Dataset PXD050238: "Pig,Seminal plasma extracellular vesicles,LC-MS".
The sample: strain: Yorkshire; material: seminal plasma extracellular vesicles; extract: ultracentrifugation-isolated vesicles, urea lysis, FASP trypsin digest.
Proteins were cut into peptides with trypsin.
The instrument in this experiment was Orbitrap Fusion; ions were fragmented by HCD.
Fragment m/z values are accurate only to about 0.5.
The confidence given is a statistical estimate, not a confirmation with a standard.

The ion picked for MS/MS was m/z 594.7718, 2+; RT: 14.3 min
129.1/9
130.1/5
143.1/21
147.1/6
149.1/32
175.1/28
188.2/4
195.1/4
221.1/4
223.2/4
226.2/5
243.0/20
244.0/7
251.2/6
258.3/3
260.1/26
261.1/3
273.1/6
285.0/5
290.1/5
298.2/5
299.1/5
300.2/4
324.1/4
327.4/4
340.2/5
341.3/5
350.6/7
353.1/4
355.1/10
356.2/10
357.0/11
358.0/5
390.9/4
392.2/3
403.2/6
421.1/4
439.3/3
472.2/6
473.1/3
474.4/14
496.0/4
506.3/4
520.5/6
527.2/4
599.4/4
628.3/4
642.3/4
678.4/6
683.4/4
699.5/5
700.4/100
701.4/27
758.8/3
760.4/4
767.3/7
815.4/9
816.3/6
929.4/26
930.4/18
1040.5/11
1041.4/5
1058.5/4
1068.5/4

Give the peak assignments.
700.4 y6
175.1 y1
701.4 y6 isotope
929.4 y8
260.1 b2
243.0 b2-NH3
930.4 y8 isotope
474.4 y4
357.0 b3-NH3
1040.5 y9-NH3
356.2 b3-H2O
815.4 y7
472.2 b4-NH3
403.2 y3
273.1 y2-NH3
816.3 y7 isotope
290.1 y2
1041.4 y9-NH3 isotope
683.4 y6-NH3

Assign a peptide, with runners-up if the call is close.
* MQNDPEAIDR, high, 99%

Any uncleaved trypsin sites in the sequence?
No.

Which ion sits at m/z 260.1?
Ion b2 is the peak at m/z 260.1: the first 2 residues (MQ), charge 1+.

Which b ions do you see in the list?
b2.

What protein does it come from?
VPS37C subunit of ESCRT-I (VPS37C, A0A4X1VM41), residues 15 to 24; it is shared, with other genes numbering 3.